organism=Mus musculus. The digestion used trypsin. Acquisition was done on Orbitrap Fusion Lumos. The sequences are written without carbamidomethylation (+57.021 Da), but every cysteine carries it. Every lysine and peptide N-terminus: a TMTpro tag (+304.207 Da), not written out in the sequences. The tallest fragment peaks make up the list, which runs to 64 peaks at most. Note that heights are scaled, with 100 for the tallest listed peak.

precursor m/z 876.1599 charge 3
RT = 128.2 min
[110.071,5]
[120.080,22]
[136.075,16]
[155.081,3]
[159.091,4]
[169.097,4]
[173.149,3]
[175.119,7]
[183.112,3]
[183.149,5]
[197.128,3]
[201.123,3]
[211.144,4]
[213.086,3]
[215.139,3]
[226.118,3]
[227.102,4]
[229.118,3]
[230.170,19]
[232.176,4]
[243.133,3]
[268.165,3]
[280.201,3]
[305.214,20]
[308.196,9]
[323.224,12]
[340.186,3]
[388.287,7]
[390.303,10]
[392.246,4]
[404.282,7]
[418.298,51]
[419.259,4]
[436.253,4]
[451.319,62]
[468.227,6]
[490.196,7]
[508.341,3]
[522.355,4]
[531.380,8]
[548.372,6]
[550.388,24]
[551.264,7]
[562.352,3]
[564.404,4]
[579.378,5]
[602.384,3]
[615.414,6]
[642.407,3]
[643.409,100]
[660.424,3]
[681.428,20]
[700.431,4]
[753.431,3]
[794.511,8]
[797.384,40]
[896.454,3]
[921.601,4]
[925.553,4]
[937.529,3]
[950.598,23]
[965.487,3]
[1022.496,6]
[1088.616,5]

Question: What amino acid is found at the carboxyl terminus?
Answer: K, lysine.

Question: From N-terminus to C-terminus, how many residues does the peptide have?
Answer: The peptide has 17 residues.

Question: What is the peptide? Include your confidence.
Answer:
  LPQPPICTIDVYMIMVK (high)

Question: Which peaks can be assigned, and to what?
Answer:
643.409	b3
451.319	y1
418.298	b1
550.388	y2
950.598	b6
305.214	whole tag
681.428	y3
136.075	imm. Y
390.303	a1
308.196	int PPI
794.511	y4
490.196	int CTID
615.414	a3
468.227	int PPIC
183.149	int PI-CO
1088.616	y6
211.144	int PI
436.253	int QPPI
925.553	y5
201.123	int ID-CO
197.128	int TI-H2O
229.118	int ID
215.139	int TI
226.118	int PQ

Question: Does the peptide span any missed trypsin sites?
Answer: There are none.

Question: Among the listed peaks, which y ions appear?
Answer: y1, y2, y3, y4, y5 and y6.